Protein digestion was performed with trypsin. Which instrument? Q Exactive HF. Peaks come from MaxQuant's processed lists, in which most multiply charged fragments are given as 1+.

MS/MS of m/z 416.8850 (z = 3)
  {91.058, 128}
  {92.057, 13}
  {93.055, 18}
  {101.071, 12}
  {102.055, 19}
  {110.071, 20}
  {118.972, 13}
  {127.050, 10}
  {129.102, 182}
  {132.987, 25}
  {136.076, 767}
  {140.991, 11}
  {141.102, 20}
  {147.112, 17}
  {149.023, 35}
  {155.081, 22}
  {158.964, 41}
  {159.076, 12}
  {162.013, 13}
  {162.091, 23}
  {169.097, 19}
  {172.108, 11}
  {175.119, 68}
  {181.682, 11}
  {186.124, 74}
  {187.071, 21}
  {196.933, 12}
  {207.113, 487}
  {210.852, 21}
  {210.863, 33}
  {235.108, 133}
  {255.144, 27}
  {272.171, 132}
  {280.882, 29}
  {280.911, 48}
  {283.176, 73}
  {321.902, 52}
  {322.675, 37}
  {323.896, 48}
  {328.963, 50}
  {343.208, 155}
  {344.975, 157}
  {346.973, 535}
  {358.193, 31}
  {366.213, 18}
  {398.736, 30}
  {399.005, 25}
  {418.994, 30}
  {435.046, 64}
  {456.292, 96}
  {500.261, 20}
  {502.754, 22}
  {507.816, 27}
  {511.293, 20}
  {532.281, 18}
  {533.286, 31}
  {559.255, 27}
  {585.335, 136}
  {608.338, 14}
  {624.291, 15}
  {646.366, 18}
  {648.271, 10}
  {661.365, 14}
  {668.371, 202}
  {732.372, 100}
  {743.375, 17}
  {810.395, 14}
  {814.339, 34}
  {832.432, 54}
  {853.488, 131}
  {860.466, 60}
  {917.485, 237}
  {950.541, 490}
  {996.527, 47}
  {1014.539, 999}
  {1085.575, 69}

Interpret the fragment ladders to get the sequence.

The 3+ precursor at m/z 416.8850 corresponds to a neutral mass of 1247.633 Da.

y-ion ladder, read starting at the C-terminus, from H2O plus a proton (19.018):
y1 175.119: +156.101 = R
y2 272.171: +97.052 = P
y3 343.208: +71.037 = A
y4 456.292: +113.084 = L/I
y5 585.335: +129.043 = E
y6 732.372: +147.037 = M(+15.99)
y7 860.466: +128.094 = K
y8 917.485: +57.019 = G
y9 1014.539: +97.054 = P
y10 1085.575: +71.036 = A
From the last y ion up to MH+: 163.07 = Y

Assigned peptide YAPGKM[+15.9949]ELAPR, theoretical mass 1247.633 Da. The steps do not tell L from I, so the letters chosen there are not shown by the ladders.

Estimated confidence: 99%
Assigned peaks:
imm(E) 102.055
imm(Y) 136.076
int(AP-CO) 141.102
int(PG) 155.081
int(AP) 169.097
y3 2+ 172.108
y1 175.119
int(GK) 186.124
a2 207.113
b2 235.108
y2-NH3 255.144
y2 272.171
int(PGK) 283.176
y3 343.208
y4 456.292
int(PGKM[+15.9949]E) 559.255
y5 585.335
y6-CH4SO 668.371
y6 732.372
y8-CH4SO 853.488
y7 860.466
y8 917.485
y9-CH4SO 950.541
y9-H2O 996.527
y9 1014.539
y10 1085.575